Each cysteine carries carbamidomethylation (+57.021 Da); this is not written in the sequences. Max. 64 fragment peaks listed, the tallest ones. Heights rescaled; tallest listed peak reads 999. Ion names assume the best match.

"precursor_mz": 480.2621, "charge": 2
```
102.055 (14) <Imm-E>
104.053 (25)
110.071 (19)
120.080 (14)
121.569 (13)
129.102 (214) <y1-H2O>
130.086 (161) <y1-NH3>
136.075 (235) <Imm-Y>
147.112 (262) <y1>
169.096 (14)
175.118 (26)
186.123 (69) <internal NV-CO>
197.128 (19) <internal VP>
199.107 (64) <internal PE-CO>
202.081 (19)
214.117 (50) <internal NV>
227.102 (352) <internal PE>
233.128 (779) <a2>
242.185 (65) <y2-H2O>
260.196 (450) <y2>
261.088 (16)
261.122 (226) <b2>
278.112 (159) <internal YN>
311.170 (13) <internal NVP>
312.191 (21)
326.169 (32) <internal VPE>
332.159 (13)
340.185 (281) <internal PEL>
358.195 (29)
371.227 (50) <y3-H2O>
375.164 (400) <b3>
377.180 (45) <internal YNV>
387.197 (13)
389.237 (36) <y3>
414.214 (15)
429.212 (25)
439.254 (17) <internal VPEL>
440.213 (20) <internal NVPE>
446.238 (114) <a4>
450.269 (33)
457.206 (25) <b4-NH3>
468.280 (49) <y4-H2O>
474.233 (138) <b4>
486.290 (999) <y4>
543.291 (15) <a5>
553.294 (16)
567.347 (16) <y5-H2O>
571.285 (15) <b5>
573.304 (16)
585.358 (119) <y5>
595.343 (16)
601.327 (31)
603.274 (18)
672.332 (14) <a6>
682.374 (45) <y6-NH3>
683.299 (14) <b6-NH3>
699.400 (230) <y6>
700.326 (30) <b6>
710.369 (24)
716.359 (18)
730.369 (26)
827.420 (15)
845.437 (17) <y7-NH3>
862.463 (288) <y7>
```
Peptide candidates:
1. PYNVPELK - 0.99
Chemical formula: C45H70N10O13
Calculated monoisotopic mass: 958.5124 Da
Precursor mass error: -2.8 ppm
Matched intensity: 93%
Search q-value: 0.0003
Measured neutral mass: 958.510 Da
Cleavage: one end was not made by the enzyme

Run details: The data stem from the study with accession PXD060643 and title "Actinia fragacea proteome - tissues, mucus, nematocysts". This sample is of Actinia fragacea origin. Sample conditions: extract: SDT buffer protein extract, trypsin digest. Protease used: trypsin. Spectra were recorded on Q Exactive HF using HCD fragmentation.